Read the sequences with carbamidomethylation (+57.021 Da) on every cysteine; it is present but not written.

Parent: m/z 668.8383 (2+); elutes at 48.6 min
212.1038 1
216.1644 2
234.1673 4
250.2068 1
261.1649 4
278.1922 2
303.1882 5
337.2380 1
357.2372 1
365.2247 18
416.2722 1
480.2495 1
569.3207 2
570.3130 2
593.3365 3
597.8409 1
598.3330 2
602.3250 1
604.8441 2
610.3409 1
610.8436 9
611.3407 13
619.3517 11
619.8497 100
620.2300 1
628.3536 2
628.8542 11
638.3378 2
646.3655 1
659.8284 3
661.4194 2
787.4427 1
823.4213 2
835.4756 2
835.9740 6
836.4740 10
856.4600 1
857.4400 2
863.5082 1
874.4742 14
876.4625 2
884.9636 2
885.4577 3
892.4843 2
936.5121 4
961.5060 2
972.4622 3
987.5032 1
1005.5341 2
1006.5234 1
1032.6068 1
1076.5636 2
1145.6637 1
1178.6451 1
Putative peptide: R[+6.0201]AS[+79.9663]LTELDSPR[+6.0201]
Probability correct: 99%
Modified residues: a heavy SILAC label on R1, phosphorylation on S3 and a heavy SILAC label on R11
Monoisotopic mass: 1335.6587 Da
Precursor error: +2.5 ppm
Explained intensity: 62%
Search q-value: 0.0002
Protein: Cell cycle checkpoint protein RAD17 (RAD17, O75943)
Location: 408-418
Organism: Homo sapiens
Neutral mass: 1335.662 Da
Fragment matches: b2 (234.1673) | y2-NH3 (261.1649) | y2 (278.1922) | b3-H3PO4 (303.1882) | y3 (365.2247) | b4-H3PO4 (416.2722) | y4 (480.2495) | y5 (593.3365) | parent-H3PO4++ (619.8497) | b6-H3PO4 (646.3655) | parent-H2O++ (659.8284) | y7 (823.4213) | b8-H3PO4 (874.4742) | y8 (936.5121) | b9-H3PO4 (961.5060) | b8 (972.4622) | y9-H3PO4 (1005.5341) | y10-H3PO4 (1076.5636)

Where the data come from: Organism: Homo sapiens. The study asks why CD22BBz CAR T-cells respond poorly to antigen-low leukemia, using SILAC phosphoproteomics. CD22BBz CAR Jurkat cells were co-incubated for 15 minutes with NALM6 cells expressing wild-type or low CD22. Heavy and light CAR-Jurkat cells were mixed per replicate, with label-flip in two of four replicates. Sample conditions: strain: Jurkat (CD22BBz CAR clone) co-incubated with NALM6; material: cells; time: 15 min co-incubation; extract: phosphopeptides (TiO2 and Fe-NTA enrichment); fraction: high pH fraction 11. Proteins were subjected to digestion with trypsin. Fragmentation: HCD; instrument: Q Exactive HF-X.